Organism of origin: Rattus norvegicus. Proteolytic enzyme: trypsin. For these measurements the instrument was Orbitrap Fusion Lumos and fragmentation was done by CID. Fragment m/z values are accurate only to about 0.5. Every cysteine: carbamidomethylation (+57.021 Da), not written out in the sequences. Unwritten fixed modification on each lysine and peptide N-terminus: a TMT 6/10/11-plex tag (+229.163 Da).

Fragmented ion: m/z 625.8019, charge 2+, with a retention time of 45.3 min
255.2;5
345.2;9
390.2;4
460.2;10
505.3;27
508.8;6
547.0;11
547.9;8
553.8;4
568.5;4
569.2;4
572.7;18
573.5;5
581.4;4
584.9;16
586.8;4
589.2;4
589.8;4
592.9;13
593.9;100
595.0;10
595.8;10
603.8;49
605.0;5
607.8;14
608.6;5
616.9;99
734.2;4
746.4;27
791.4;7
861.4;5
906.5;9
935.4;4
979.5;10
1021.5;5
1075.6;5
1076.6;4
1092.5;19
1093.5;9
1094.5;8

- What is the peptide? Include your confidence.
    CDTQSGTPR, secure, 98%

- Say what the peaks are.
  616.9 is prec-H2O(2+) | 746.4 is y7 | 505.3 is b2 | 979.5 is b7 | 255.2 is y2-NH3 | 390.2 is b1 | 734.2 is b4

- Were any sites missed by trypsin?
  None.

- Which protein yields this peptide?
  Angiopoietin-related protein 3 (Angptl3, F7FHP0), residues 274 to 282.

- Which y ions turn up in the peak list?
  y7.